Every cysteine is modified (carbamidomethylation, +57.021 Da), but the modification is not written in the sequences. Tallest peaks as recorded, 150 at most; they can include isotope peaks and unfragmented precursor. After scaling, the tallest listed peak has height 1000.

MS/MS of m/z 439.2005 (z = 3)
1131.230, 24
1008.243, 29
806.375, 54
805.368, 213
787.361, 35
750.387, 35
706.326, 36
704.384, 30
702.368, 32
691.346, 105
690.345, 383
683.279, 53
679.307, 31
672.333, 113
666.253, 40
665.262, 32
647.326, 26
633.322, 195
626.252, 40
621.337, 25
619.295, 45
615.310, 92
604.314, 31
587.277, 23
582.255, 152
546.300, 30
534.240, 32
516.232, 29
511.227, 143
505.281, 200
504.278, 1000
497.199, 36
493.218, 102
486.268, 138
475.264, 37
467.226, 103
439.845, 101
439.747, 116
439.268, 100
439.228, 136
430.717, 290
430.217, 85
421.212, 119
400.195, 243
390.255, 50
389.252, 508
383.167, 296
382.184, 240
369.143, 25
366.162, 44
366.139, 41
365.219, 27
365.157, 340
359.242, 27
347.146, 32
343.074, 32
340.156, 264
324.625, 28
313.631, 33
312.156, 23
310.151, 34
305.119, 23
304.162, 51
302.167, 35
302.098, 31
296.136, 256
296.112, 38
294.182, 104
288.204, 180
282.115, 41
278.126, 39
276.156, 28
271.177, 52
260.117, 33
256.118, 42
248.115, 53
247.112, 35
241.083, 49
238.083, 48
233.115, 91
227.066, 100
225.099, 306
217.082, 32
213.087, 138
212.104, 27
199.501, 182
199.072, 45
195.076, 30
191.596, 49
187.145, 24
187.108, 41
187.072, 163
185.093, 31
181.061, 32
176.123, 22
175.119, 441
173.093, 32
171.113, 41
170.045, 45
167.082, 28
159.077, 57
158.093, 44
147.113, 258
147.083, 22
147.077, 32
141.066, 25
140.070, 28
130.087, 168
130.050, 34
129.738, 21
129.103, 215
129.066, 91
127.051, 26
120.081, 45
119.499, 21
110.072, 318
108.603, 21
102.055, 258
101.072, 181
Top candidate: HSASQDGQ(+0.98)DTIR (prob. 99%)
PTMs: deamidation on Q8 | Monoisotopic mass: 1314.5800 Da | Bonds covered: 10 of 11 | Source protein: Filaggrin (FLG, P20930) | Organism: Homo sapiens
Labelled peaks: 175.119 is y1 +R, 288.204 is y2 +I, 389.252 is y3 +T, 504.278 is y4 +D, 633.322 is y5 +Q(+0.98), 690.345 is y6 +G, 805.368 is y7 +D, 225.099 is b2 +HS, 296.136 is b3 +A, 383.167 is b4 +S, 511.227 is b5 +Q, 256.118 is b5(2+), 626.252 is b6 +D, 313.631 is b6(2+), 683.279 is b7 +G, 158.093 is y1-17, 271.177 is y2-17, 486.268 is y4-18, 615.310 is y5-18, 672.333 is y6-18, 787.361 is y7-18, 278.126 is b3-18, 365.157 is b4-18, 493.218 is b5-18, 247.112 is b5-18(2+), 305.119 is b6-17(2+), 665.262 is b7-18, 666.253 is b7-17, 141.066 is internal SA-18, 159.077 is internal SA, 187.072 is internal GQ(+0.98), 199.072 is internal DT-18, 217.082 is internal DT, 302.098 is internal DGQ(+0.98), 101.072 is imm Q, 110.072 is imm H, 176.123 is y1 13C, 366.162 is b4-18 13C, 390.255 is y3 13C, 505.281 is y4 13C, 691.346 is y6 13C, 806.375 is y7 13C

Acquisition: The sample was sourced from Homo sapiens. Swab saliva lysed in SDC buffer, digested with trypsin/LysC, cleaned on SDB-RPS StageTips; optional basic reversed-phase fractionation into 8 fractions; 100-min gradient, EASY-nLC 1000, Q Exactive HF. The sample: material: saliva; clinical group: healthy; fraction: 3. The peptides result from digestion with trypsin. Fragmentation was done with HCD.